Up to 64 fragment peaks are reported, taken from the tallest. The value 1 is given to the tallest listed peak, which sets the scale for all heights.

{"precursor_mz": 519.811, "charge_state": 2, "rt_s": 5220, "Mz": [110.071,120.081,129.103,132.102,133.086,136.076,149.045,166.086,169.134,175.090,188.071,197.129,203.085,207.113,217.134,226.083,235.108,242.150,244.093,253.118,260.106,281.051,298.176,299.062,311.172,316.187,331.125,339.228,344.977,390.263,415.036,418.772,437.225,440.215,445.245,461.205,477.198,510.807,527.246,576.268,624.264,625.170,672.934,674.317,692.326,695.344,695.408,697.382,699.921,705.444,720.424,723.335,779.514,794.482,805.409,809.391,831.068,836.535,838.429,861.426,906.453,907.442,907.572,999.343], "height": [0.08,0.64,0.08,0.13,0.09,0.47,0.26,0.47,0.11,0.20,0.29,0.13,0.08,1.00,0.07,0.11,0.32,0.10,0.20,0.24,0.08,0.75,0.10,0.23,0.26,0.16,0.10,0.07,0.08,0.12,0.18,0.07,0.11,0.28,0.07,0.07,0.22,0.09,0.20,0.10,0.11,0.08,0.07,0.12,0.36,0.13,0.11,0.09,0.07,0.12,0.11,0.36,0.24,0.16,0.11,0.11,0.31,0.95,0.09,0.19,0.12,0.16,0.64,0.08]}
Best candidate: MAGPLRAPLL
Reliability: 99%
Modifications: none
Bonds covered: 5 of 9
Protein: Cystatin-C (CST3, P01034)
Measured neutral mass: 1037.607 Da
Residues whose order the peaks leave open: P4-A7, P8-L9
Marked peaks:
132.102: y1
175.090: a2
203.085: b2
260.106: b3
390.263: y7(2+)
418.772: y8(2+)
510.807: prec-H2O(2+)
697.382: b7
779.514: y7
836.535: y8
907.572: y9

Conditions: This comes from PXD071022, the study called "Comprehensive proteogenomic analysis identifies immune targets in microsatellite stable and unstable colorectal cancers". Taxonomy: Homo sapiens. Recorded for this sample: material: primary tumor tissue (colon); clinical group: colorectal adenocarcinoma; extract: HLA class I peptides (W6/32 immunoprecipitation). Enzyme: none (no digestion step). Source instrument: Orbitrap Ascend.